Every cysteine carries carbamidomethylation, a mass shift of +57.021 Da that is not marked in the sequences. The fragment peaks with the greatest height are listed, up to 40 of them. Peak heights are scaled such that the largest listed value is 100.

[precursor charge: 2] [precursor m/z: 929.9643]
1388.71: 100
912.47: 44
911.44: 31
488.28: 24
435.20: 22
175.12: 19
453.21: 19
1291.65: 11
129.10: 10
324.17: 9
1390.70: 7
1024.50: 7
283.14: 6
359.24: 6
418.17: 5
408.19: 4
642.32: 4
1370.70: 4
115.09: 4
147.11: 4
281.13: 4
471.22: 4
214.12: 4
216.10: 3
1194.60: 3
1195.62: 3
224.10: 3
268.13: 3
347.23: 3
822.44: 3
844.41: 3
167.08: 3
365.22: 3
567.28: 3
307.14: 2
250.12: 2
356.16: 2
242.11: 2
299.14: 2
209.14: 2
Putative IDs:
  AGGPSTPPGISDKMSESIK	0.90
Modifications: none
Formula: C78H131N21O29S
Share of listed intensity explained: 47%
Cleavages seen: 8 of 18
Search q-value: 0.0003
Precursor neutral mass: 1857.914 Da
Order not shown by the fragments: A1-P4, S5-T6, G9-I10, S11-D12, K13-E16, S17-I18
Peak annotations: 147.11 (y_1 +K), 347.23 (y_3 +SI), 822.44 (y_7), 1024.50 (y_9 +SD), 1194.60 (y_11 +GI), 1291.65 (y_12 +P), 1388.71 (y_13 +P), 283.14 (b_4), 471.22 (b_6 +ST), 129.10 (y_1-H2O), 1370.70 (y_13-H2O), 453.21 (b_6-H2O), 224.10 (int(GPS-H2O)), 242.11 (int(GPS)), 299.14 (int(GGPS)), 365.22 (int(PPGI)), 567.28 (int(PPGISD))

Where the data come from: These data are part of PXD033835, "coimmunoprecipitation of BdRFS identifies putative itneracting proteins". Organism of origin: Brachypodium distachyon. Recorded for this sample: material: leaf; health: healthy; extract: co-immunoprecipitation eluate, in-gel trypsin digest. enzyme=trypsin. The mass spectrometer was Q Exactive HF. Multiply charged fragments may be listed at their singly charged m/z, since the data were charge-deconvoluted.